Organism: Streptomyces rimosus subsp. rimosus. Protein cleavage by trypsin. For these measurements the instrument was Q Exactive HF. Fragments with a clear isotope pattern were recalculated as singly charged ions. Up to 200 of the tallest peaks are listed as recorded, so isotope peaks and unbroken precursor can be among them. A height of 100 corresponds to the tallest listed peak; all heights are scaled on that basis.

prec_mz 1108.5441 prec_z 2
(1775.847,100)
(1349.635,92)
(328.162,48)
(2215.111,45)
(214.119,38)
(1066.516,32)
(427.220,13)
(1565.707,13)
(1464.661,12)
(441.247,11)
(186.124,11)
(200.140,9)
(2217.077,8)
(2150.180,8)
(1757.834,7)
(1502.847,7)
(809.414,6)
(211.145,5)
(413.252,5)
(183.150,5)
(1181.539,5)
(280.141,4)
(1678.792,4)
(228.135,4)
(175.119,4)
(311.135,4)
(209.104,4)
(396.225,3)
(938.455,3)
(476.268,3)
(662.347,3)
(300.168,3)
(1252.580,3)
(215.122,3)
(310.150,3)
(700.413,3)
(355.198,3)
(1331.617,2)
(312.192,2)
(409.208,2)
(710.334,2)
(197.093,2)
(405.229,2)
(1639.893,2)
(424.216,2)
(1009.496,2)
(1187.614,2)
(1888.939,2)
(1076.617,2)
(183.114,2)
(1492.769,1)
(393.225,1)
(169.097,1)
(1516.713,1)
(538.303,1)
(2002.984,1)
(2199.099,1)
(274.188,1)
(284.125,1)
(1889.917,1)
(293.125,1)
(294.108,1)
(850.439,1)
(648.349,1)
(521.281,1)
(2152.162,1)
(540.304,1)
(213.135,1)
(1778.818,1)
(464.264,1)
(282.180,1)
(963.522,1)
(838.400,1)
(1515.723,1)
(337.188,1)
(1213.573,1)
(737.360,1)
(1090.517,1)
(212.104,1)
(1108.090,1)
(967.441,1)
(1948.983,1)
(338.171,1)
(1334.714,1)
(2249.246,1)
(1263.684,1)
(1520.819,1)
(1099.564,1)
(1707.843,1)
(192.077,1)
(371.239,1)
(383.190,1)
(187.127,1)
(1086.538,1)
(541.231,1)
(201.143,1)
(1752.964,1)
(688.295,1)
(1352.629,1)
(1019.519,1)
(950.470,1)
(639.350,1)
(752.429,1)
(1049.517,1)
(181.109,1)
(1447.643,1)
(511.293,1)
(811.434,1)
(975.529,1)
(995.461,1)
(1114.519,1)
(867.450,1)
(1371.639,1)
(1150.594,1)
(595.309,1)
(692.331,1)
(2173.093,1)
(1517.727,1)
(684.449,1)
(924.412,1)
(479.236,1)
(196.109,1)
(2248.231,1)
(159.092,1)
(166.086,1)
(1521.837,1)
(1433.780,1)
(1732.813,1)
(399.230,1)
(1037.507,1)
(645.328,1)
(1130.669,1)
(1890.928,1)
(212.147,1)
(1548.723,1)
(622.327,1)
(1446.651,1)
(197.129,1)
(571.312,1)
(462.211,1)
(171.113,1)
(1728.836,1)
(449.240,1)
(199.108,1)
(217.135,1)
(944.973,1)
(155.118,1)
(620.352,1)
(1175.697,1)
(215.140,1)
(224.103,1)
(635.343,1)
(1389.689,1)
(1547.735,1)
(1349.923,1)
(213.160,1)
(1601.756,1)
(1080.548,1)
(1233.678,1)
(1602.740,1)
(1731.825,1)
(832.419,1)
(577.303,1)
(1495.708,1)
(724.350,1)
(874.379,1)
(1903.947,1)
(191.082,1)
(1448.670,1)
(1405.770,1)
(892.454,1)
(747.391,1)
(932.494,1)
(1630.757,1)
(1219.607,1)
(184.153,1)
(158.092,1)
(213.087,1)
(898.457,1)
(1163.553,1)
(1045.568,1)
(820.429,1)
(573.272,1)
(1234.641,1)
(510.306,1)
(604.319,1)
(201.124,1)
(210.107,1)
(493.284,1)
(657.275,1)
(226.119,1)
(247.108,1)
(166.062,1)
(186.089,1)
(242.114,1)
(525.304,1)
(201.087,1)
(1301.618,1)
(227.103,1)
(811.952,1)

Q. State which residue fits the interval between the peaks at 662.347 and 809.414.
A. The residue matching the gap of 147.067 is phenylalanine (F), residue mass 147.068.

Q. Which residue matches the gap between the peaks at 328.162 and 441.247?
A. Gap: 113.085 | Match: leucine or isoleucine (L/I) | Residue mass: 113.084

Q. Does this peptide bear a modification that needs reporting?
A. No reportable modification.

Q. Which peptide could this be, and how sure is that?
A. NVNIPLTDPADGAEFWAMVR, confident, 99%

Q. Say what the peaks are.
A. y_16 1775.847 | y_12 1349.635 | b_3 328.162 | b_2 214.119 | y_9 1066.516 | int(PLTD) 427.220 | y_14 1565.707 | y_13 1464.661 | b_4 441.247 | a_2 186.124 | int(NI-CO) 200.140 | y_16-H2O 1757.834 | y_6 809.414 | int(IP) 211.145 | a_4 413.252 | int(IP-CO) 183.150 | y_10 1181.539 | y_15 1678.792 | int(NI) 228.135 | y_1 175.119 | b_3-NH3 311.135 | y_7 938.455 | y_4 476.268 | y_5 662.347 | a_3 300.168 | y_11 1252.580 | b_2 iso1 215.122 | b_3-H2O 310.150 | y_12-H2O 1331.617 | int(PLT) 312.192 | b_2-NH3 197.093 | y_3 405.229 | b_4-NH3 424.216 | y_8 1009.496 | y_17 1888.939 | int(PA) 169.097 | b_5 538.303 | y_18 2002.984 | y_2 274.188 | int(DPA) 284.125 | b_8-NH3 850.439 | a_2 iso1 187.127 | int(NI-CO) iso1 201.143 | b_7 752.429 | y_13-NH3 1447.643 | int(PLTDPA) 595.309 | b_2-H2O 196.109 | W immonium 159.092 | int(IP) iso1 212.147 | y_13-H2O 1446.651 | int(LT-H2O) 197.129 | y_17++ 944.973 | int(LT) 215.140 | int(IP-CO) iso1 184.153 | y_1-NH3 158.092 | int(DP) 213.087 | a_5 510.306 | int(AE) 201.087

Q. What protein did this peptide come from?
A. Protein tyrosine phosphatase (SRIMR7_05760, A0ABY3YUE2), residues 88 to 107.

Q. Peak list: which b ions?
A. b2, b3, b4, b5 and b7.